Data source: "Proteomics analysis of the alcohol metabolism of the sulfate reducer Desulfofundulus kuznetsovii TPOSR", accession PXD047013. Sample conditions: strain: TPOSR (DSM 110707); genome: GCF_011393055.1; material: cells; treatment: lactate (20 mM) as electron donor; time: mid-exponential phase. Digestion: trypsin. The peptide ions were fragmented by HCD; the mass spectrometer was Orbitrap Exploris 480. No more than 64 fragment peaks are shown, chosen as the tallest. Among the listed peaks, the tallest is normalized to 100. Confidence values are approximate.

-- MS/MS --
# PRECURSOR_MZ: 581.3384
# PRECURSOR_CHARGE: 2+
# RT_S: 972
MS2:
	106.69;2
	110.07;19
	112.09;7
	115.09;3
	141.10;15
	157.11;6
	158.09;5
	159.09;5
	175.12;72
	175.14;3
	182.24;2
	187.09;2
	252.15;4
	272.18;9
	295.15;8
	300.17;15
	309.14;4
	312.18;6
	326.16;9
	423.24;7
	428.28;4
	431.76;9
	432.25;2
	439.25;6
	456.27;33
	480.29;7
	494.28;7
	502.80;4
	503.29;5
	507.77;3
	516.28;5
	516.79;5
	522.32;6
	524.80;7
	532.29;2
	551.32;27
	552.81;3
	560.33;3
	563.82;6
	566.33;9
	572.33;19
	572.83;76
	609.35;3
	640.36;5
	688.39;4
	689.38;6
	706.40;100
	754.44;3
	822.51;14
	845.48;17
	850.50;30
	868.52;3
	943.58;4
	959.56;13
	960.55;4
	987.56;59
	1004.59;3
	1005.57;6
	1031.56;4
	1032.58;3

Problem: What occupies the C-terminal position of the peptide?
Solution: Residue: arginine (R).

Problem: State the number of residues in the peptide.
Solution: 9 residues long.

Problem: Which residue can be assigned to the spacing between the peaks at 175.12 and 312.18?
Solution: The gap comes to 137.06. The residue that fits is histidine (H), residue mass 137.06.

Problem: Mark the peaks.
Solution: [(175.12, "y1"), (312.18, "y2"), (522.32, "y4"), (609.35, "y5"), (706.40, "y6"), (431.76, "y7^2"), (524.80, "y8^2"), (300.17, "b2"), (456.27, "b3"), (640.36, "b5"), (850.50, "b7"), (987.56, "b8"), (494.28, "b8^2"), (157.11, "y1-H2O"), (158.09, "y1-NH3"), (295.15, "y2-NH3"), (688.39, "y6-H2O"), (689.38, "y6-NH3"), (845.48, "y7-NH3"), (423.24, "y7-NH3^2"), (1031.56, "y8-NH3"), (516.28, "y8-NH3^2"), (439.25, "b3-NH3"), (272.18, "a2"), (428.28, "a3"), (822.51, "a7"), (959.56, "a8"), (572.33, "p-H2O^2"), (572.83, "p-NH3^2"), (532.29, "PSPLH internal"), (110.07, "H immonium"), (112.09, "R-NH3 immonium"), (159.09, "W immonium"), (516.79, "y8-NH3^2 isotope")]

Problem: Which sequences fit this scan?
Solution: LWRPSPLHR 99%

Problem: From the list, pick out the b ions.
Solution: b2, b3, b5, b7 and b8.

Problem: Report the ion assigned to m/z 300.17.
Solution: At m/z 300.17 the ion is b2, which denotes the first 2 residues (LW), charge 1+.

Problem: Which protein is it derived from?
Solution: Tryptophan synthase beta chain (trpB, A0A1M6HEH4, Desulfofundulus thermosubterraneus), residues 76 to 84.